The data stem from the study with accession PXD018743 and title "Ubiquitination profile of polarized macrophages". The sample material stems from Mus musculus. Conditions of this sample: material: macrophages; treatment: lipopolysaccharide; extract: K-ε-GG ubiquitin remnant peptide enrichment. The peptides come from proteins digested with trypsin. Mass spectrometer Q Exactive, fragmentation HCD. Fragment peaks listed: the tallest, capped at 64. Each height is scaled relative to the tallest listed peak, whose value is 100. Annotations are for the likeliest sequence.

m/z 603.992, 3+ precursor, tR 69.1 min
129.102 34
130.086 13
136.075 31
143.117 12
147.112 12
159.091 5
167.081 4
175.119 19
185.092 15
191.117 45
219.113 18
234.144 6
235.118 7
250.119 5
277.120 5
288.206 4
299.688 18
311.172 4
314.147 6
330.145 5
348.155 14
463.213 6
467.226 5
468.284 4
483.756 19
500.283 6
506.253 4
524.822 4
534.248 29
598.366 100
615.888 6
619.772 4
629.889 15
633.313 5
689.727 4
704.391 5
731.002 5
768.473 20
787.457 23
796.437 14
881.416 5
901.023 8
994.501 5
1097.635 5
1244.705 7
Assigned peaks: y5 at 598.366 | a2 at 191.117 | imm. Y at 136.075 | y7 at 768.473 | y1 at 175.119 | y5^2 at 299.688 | b2 at 219.113 | internal PS at 185.092 | internal PSY at 348.155 | y13^2 at 796.437 | y10 at 1244.705 | internal SK(gg)GI at 500.283 | y9 at 1097.635 | internal PSY-H2O at 330.145 | y11^2 at 704.391 | y2 at 288.206 | internal PS-H2O at 167.081 | internal PNV at 311.172
Ranking:
#1 AFPSYFSK(gg)GIPNVLR (99%)
Calculated monoisotopic mass: 1808.9574 Da; Bonds covered: 8 of 14; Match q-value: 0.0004; Species: Mus musculus; Precursor neutral mass: 1808.954 Da; Order taken from the database: A1-F2, P3-S4, S7-K8, G9-I10, P11-V13